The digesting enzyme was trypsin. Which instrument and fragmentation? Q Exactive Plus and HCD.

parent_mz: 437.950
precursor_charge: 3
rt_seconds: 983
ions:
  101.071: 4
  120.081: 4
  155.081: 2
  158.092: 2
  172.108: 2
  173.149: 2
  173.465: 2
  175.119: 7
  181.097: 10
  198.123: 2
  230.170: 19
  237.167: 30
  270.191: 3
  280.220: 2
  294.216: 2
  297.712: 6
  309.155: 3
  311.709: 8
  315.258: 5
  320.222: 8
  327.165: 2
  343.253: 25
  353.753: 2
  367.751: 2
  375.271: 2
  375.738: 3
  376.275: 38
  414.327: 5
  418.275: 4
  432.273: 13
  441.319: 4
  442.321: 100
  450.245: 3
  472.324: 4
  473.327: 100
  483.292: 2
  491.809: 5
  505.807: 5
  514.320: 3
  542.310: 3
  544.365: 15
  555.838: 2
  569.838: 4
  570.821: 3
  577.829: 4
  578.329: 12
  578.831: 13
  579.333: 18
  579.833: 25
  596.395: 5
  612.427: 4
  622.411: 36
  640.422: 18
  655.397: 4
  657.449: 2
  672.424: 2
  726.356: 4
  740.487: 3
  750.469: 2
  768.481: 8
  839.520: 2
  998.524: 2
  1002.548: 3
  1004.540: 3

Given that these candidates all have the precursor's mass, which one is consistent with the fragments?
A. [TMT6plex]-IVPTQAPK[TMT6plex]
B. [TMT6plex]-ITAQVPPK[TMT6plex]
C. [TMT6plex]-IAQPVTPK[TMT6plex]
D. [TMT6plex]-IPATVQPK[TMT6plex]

A, that is, [TMT6plex]-IVPTQAPK[TMT6plex].

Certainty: 0.99
Annotated peaks: b2 = 442.321, y2 = 473.327, y1 = 376.275, b4-H2O = 622.411, y2^2 = 237.167, b1 = 343.253, whole tag = 230.170, b4 = 640.422, y3 = 544.365, precursor-NH3^3 = 432.273, b5 = 768.481, a1 = 315.258, a2 = 414.327, Imm-Q = 101.071, y4-NH3 = 655.397, a4 = 612.427, a5 = 740.487, internal PTQ-H2O = 309.155, y4 = 672.424, internal PTQ = 327.165, b6 = 839.520, b5-H2O = 750.469